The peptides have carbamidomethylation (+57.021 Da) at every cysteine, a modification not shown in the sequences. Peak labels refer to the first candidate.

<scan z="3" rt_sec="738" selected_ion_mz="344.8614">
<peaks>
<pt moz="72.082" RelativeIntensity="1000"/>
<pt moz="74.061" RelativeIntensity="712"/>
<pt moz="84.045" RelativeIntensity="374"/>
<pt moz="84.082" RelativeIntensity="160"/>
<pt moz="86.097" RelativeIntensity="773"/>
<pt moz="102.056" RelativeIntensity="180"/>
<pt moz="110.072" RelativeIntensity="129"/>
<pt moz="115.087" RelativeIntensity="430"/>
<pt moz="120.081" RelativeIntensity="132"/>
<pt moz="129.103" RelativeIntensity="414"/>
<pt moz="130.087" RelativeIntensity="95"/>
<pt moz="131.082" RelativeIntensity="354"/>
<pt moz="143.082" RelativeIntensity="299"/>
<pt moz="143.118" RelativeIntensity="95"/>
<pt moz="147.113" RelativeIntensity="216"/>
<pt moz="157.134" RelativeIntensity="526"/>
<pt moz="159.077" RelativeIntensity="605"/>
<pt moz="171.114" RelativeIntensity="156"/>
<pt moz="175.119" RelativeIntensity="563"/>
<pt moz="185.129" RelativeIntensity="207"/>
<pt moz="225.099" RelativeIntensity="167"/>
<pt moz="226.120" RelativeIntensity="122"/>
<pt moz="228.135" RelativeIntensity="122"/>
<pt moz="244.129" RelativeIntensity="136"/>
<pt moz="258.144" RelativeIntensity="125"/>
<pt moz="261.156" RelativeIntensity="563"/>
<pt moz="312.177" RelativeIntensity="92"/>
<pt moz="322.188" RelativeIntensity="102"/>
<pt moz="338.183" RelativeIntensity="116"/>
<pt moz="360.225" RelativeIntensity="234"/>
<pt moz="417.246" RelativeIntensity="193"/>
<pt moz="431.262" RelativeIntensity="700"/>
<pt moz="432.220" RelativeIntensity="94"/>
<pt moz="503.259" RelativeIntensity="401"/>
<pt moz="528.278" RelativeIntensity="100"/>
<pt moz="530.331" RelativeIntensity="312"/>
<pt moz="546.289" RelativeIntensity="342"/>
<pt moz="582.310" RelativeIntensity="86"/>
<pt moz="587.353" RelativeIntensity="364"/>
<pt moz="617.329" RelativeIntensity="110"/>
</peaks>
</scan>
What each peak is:
  86.10 imm(L/I)
  175.12 y1
  84.05 imm(Q-NH3)
  225.10 b2
  110.07 imm(H)
  338.18 b3
  312.18 y2
  582.31 y5
Best match: SHLLAAQHR (prob. 75%); something else (prob. 25%)

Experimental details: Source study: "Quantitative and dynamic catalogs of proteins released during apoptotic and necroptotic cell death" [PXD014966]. The biological material was derived from Homo sapiens. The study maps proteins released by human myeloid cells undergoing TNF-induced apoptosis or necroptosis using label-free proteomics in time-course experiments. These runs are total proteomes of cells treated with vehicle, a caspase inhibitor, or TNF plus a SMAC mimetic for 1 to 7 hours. Sample conditions: treatment: vehicle (DMSO); time: 7 h; method: label-free. The protease here was trypsin. Acquired with HCD fragmentation.